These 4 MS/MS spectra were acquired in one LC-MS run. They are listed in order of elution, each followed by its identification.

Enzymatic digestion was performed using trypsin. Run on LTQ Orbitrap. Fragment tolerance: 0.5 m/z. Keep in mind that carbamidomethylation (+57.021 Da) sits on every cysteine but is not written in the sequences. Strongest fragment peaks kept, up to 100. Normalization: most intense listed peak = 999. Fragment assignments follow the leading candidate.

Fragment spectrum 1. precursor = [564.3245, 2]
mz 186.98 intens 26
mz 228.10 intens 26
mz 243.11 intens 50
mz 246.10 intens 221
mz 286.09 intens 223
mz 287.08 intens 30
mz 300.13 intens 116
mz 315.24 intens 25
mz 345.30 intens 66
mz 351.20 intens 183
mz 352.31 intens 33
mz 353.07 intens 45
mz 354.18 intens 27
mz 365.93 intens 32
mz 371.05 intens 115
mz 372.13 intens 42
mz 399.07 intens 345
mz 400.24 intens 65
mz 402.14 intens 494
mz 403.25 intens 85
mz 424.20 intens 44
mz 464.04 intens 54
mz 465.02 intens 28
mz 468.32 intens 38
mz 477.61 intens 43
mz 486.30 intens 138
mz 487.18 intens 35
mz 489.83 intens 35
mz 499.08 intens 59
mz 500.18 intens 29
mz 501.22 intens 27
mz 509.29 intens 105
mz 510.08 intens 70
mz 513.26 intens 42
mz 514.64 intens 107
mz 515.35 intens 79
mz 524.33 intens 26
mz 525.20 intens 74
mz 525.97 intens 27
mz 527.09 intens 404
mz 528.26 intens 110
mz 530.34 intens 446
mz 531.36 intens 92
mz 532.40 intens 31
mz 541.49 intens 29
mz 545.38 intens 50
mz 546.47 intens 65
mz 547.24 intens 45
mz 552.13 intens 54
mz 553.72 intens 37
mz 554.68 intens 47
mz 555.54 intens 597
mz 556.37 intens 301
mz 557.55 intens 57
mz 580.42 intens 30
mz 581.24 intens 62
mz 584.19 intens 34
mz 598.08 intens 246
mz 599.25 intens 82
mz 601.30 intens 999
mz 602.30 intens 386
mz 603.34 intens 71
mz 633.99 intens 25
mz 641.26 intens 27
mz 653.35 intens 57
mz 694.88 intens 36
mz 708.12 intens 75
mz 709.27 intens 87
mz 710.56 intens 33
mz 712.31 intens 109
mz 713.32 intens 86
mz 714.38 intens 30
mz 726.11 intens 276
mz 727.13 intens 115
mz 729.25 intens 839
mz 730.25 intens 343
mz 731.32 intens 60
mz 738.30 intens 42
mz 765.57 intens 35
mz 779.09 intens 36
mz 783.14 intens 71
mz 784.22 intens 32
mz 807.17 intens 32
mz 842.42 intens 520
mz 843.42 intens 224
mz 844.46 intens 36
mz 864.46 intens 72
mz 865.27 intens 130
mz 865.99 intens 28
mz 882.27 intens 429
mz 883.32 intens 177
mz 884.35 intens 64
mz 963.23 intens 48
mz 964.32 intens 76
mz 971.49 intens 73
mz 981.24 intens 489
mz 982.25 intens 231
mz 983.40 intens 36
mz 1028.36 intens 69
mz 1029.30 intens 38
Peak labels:
| m/z | ion |
|---|---|
| 246.10 | y2 |
| 286.09 | b3 |
| 371.05 | a4 |
| 399.07 | b4 |
| 400.24 | b4 isotope |
| 402.14 | y4 |
| 403.25 | y4 isotope |
| 486.30 | y9++ |
| 509.29 | b5-H2O |
| 514.64 | y10++ |
| 527.09 | b5 |
| 528.26 | b5 isotope |
| 530.34 | y5 |
| 531.36 | y5 isotope |
| 555.54 | parent-H2O++ |
| 581.24 | b6-NH3 |
| 584.19 | y6-NH3 |
| 598.08 | b6 |
| 599.25 | b6 isotope |
| 601.30 | y6 |
| 602.30 | y6 isotope |
| 709.27 | b7-NH3 |
| 712.31 | y7-NH3 |
| 726.11 | b7 |
| 727.13 | b7 isotope |
| 729.25 | y7 |
| 730.25 | y7 isotope |
| 783.14 | b8 |
| 784.22 | b8 isotope |
| 842.42 | y8 |
| 843.42 | y8 isotope |
| 865.27 | b9-NH3 |
| 882.27 | b9 |
| 883.32 | b9 isotope |
| 964.32 | b10-NH3 |
| 971.49 | y9 |
| 981.24 | b10 |
| 982.25 | b10 isotope |
| 1028.36 | y10 |
| 1029.30 | y10 isotope |
Top hit: VGELQAQGVVK
Estimated confidence: 0.99
Not ruled out: none in contention
Modified residues: none | Precursor mass error: -0.2 ppm | Bond coverage: 10 of 10 | Source protein: D-xylose-binding periplasmic protein (xylF, A0A1C0XEN6) | Residues the ladder does not order: none

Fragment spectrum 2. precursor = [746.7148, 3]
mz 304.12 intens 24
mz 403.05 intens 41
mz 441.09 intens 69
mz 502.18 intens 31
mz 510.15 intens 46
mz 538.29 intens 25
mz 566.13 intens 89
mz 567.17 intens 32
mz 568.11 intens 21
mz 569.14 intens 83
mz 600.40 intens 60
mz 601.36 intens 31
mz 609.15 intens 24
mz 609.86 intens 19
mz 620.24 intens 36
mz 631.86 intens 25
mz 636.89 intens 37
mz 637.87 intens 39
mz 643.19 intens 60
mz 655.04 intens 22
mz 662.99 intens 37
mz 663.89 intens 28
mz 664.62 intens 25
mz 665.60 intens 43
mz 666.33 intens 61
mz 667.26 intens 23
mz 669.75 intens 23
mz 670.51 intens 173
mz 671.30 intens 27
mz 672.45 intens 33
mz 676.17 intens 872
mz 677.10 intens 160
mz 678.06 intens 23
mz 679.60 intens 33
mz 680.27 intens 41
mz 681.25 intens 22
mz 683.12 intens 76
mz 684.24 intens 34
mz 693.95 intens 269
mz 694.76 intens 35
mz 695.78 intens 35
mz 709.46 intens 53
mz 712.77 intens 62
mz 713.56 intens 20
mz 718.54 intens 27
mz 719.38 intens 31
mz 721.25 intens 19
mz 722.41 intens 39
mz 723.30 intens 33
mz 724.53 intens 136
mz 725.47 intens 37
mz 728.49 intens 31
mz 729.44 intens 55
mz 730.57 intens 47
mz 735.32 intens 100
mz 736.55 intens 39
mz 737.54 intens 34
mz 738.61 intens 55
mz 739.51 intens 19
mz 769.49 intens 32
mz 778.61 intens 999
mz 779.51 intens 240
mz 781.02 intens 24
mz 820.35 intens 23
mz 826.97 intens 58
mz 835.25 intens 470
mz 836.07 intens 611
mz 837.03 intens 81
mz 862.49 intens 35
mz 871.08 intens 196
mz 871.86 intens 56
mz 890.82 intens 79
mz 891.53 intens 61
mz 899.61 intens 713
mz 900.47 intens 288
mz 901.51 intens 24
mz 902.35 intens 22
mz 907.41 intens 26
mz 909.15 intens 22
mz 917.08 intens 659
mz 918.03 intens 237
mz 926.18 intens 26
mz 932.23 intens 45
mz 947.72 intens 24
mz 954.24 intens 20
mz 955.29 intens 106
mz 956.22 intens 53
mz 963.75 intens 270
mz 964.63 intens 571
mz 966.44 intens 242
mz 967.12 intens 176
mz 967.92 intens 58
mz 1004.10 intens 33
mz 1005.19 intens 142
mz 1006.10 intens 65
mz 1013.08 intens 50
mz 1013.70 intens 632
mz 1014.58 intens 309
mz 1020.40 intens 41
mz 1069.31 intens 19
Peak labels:
| m/z | ion |
|---|---|
| 569.14 | b12++ or b6 |
| 672.45 | y5 |
| 676.17 | y19+++ |
| 778.61 | y14++ |
| 835.25 | y15++ |
| 871.08 | y16++ |
| 899.61 | y17++ |
| 963.75 | y18++ |
| 966.44 | b19-NH3++ or b19-H2O++ |
| 1013.70 | y19++ |
Top hit: IVVEGANGPTTPEADDILRDR
Estimated confidence: 0.99
Not ruled out: none in contention
Modified residues: none | Precursor mass error: -2.8 ppm | Bond coverage: 7 of 20 | Residues the ladder does not order: I1-V2, G8-D16, I17-R21

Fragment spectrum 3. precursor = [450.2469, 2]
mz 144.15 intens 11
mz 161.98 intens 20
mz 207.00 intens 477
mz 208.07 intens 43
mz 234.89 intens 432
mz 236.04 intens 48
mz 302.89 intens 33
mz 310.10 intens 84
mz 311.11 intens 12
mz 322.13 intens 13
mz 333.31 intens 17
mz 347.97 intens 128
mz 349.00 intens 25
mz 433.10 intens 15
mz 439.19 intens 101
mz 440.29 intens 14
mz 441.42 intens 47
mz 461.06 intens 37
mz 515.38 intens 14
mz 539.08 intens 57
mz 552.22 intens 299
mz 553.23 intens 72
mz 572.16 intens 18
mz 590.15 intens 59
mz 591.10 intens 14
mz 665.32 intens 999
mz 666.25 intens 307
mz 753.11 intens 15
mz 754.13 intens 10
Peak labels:
| m/z | ion |
|---|---|
| 207.00 | a2 |
| 234.89 | b2 |
| 310.10 | y2 |
| 347.97 | b3 |
| 439.19 | y3 |
| 440.29 | y3 isotope |
| 461.06 | b4 |
| 552.22 | y4 |
| 553.23 | y4 isotope |
| 590.15 | b5 |
| 591.10 | b5 isotope |
| 665.32 | y5 |
| 666.25 | y5 isotope |
Top hit: SFLLEYK
Estimated confidence: 0.99
Not ruled out: none in contention
Modified residues: none | Precursor mass error: -0.9 ppm | Bond coverage: 4 of 6 | Source protein: Ketol-acid reductoisomerase (NADP(+)) (ilvC, B2U7S3) | Residues the ladder does not order: S1-F2, Y6-K7

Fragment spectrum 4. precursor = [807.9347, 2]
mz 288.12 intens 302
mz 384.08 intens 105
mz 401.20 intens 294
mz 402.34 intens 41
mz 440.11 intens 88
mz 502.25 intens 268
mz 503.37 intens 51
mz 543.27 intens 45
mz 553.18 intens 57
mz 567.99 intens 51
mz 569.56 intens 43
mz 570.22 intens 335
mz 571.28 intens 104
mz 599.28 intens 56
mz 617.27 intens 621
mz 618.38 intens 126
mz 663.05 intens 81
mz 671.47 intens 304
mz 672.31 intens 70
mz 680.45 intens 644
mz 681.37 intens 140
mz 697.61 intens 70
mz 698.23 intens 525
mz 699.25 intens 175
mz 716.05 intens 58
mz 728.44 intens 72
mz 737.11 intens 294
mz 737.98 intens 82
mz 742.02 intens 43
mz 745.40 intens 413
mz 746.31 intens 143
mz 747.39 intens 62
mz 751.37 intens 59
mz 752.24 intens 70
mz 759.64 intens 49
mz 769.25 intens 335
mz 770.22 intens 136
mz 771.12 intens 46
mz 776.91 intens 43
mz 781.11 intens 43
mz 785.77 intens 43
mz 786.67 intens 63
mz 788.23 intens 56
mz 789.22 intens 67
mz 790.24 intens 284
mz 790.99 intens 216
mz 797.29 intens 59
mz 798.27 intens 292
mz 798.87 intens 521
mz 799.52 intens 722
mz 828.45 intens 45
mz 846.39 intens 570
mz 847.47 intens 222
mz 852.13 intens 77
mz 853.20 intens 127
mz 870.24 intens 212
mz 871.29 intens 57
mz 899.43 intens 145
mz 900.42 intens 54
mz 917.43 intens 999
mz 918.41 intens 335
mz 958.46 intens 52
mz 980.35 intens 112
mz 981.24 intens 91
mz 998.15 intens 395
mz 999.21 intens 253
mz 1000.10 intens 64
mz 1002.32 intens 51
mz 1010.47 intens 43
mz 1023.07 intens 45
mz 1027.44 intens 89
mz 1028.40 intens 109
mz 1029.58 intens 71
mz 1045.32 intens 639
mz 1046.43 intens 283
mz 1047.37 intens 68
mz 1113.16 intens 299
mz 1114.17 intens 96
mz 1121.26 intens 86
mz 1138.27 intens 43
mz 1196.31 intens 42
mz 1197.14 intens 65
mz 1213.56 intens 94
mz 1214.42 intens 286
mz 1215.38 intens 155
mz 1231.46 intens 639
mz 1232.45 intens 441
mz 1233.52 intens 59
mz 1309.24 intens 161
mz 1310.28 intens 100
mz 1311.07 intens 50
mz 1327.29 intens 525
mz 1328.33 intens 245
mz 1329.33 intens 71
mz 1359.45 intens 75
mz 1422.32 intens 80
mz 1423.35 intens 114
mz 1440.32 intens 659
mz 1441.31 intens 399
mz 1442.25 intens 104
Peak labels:
| m/z | ion |
|---|---|
| 288.12 | y2 |
| 384.08 | b4 |
| 401.20 | y3 |
| 402.34 | y3 isotope |
| 502.25 | y4 |
| 503.37 | y4 isotope |
| 553.18 | b5-NH3 |
| 570.22 | b5 |
| 571.28 | b5 isotope |
| 599.28 | y5-H2O |
| 617.27 | y5 |
| 618.38 | y5 isotope |
| 680.45 | y11++ |
| 698.23 | b6 |
| 699.25 | b6 isotope |
| 737.11 | y12++ |
| 745.40 | y6 |
| 746.31 | y6 isotope |
| 751.37 | b7-H2O |
| 752.24 | b7-NH3 |
| 769.25 | b7 |
| 770.22 | b7 isotope |
| 798.87 | parent-H2O++ |
| 828.45 | y7-H2O |
| 846.39 | y7 |
| 847.47 | y7 isotope |
| 853.20 | b8-NH3 |
| 870.24 | b8 |
| 871.29 | b8 isotope |
| 899.43 | y8-H2O |
| 917.43 | y8 |
| 918.41 | y8 isotope |
| 980.35 | b9-H2O |
| 998.15 | b9 |
| 999.21 | b9 isotope |
| 1027.44 | y9-H2O |
| 1028.40 | y9-NH3 |
| 1029.58 | y9-NH3 isotope |
| 1045.32 | y9 |
| 1046.43 | y9 isotope |
| 1113.16 | b10 |
| 1114.17 | b10 isotope |
| 1196.31 | b11-H2O |
| 1213.56 | y10-H2O |
| 1214.42 | b11 |
| 1215.38 | b11 isotope |
| 1231.46 | y10 |
| 1232.45 | y10 isotope |
| 1327.29 | b12 |
| 1328.33 | b12 isotope |
| 1359.45 | y11 |
Top hit: AAIQWQATQDTLLR
Estimated confidence: 0.99
Not ruled out: none in contention
Modified residues: none | Precursor mass error: +1.4 ppm | Bond coverage: 11 of 13 | Residues the ladder does not order: L13-R14